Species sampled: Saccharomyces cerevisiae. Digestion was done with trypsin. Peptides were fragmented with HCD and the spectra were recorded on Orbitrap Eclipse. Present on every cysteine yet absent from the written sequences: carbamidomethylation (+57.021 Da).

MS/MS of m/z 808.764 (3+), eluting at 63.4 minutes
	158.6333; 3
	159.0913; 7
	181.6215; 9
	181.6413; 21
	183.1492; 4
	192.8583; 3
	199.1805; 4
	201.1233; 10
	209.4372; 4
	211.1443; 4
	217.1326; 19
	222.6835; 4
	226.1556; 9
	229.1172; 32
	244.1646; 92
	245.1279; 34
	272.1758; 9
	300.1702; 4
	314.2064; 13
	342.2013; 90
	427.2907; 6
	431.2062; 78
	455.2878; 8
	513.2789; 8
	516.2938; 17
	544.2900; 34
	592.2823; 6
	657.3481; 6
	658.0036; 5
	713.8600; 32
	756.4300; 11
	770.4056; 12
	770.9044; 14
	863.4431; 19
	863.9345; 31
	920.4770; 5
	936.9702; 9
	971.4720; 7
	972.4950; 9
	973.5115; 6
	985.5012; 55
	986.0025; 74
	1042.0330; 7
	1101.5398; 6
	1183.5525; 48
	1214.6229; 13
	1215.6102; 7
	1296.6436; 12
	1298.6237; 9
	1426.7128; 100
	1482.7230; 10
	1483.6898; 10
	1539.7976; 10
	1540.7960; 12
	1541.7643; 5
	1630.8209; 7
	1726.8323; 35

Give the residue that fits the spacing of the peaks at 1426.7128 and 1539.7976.
The gap comes to 113.0848. The residue that fits is leucine or isoleucine (L/I), residue mass 113.0841.

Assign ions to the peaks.
immonium W	159.0913
int LP-28	183.1492
a2	201.1233
int LP	211.1443
int PF-28	217.1326
y2-18	226.1556
b2	229.1172
y2	244.1646
int PF	245.1279
int WL-28	272.1758
int WL	300.1702
a3	314.2064
b3	342.2013
a4	427.2907
int PFW	431.2062
b4	455.2878
int DIRQ	513.2789
int LPFW	544.2900
y12^2	713.8600
y6	756.4300
y13^2	770.4056
y13^2 isotope	770.9044
y14^2	863.4431
y15^2	936.9702
y8	972.4950
y16^2	985.5012
y16^2 isotope	986.0025
y17^2	1042.0330
y9	1101.5398
y10	1214.6229
y12	1426.7128
y13	1539.7976
y13 isotope	1540.7960

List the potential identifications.
LDILPFWLPDLETDIRQDPK 0.99